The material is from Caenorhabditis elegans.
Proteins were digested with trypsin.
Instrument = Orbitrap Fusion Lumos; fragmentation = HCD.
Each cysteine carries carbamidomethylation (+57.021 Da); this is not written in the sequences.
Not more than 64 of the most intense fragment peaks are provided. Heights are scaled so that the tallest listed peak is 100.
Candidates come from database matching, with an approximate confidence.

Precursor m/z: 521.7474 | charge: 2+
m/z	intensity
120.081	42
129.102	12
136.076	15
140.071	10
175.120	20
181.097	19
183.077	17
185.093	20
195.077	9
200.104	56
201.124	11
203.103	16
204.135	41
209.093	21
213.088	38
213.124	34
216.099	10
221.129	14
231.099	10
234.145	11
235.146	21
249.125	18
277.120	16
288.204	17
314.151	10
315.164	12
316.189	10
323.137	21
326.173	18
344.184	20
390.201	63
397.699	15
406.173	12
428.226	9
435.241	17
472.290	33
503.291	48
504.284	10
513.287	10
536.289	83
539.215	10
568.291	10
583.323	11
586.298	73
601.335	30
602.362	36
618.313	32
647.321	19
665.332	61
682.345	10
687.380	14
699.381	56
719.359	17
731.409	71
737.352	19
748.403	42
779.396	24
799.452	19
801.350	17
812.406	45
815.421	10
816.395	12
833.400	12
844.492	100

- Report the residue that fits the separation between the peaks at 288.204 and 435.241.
  Spacing 147.037 -> methionine (M) with oxidation, residue mass 147.035.

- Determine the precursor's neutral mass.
  Neutral mass: 1041.480 Da; formula: (m/z − 1.00728) × 2.

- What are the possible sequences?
  ETFETM[+15.9949]IR
ID confidence: firm
Next best: none

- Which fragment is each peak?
  120.081 imm. F | 175.120 y1+ | 203.103 a2+ | 213.088 b2-H2O+ | 231.099 b2+ | 288.204 y2+ | 397.699 y6-H2O++ | 435.241 y3+ | 472.290 y4-CH4SO+ | 536.289 y4+ | 601.335 y5-CH4SO+ | 647.321 y5-H2O+ | 665.332 y5+ | 748.403 y6-CH4SO+ | 812.406 y6+

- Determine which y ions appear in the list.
  y1, y2, y3, y4, y5 and y6.